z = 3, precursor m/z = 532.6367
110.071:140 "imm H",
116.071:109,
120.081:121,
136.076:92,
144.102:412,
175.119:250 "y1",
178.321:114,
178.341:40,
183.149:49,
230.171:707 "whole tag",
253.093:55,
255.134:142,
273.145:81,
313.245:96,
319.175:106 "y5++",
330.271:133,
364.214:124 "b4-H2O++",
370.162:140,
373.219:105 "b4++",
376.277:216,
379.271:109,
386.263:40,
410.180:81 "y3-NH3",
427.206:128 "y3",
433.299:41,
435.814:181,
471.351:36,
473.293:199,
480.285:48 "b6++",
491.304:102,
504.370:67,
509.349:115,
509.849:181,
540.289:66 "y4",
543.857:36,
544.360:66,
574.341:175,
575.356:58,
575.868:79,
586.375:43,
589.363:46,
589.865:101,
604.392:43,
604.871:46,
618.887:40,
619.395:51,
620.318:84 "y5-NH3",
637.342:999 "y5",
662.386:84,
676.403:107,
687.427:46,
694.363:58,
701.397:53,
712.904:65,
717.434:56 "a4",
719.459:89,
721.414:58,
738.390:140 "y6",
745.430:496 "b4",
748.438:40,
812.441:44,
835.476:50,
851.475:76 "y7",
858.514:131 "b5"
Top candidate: (+229.16)-VTDK(+72.02)LTPIHDR
ID confidence: 75%
Measured neutral mass: 1594.888 Da

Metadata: The sample comes from Homo sapiens. Sample details: material: cultured cells. Proteins were digested with trypsin. Tandem mass spectra were obtained on Orbitrap Fusion Lumos by means of HCD fragmentation.